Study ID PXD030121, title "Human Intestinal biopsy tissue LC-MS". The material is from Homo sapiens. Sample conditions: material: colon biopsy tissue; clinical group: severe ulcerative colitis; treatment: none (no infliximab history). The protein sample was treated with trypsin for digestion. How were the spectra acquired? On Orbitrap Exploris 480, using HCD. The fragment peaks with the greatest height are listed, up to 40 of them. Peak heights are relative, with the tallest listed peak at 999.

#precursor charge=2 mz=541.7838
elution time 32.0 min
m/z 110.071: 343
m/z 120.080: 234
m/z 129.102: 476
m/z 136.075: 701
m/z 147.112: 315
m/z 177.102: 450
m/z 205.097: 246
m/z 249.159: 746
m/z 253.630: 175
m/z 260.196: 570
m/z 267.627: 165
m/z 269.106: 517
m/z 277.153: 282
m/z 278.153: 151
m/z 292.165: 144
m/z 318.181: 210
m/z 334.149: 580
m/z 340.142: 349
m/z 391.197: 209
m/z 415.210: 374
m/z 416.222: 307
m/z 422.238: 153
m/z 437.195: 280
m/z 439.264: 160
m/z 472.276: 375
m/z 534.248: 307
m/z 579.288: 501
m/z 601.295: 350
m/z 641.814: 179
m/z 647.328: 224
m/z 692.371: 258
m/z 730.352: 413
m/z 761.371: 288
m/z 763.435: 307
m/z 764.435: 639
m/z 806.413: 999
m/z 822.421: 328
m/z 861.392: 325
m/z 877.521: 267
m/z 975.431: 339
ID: YINLYGSPR
Assignment confidence: more likely than not, 75%
Other contenders: YLNLYGSPR (less likely, 25%)
Mass alone cannot separate the I and L versions.
Neutral mass: 1081.553 Da
Peak labels (top candidate):
immonium Y: 136.08
a2: 249.16
b2: 277.15
b3: 391.20
y4: 416.22
y5: 579.29
y6: 692.37
y7: 806.41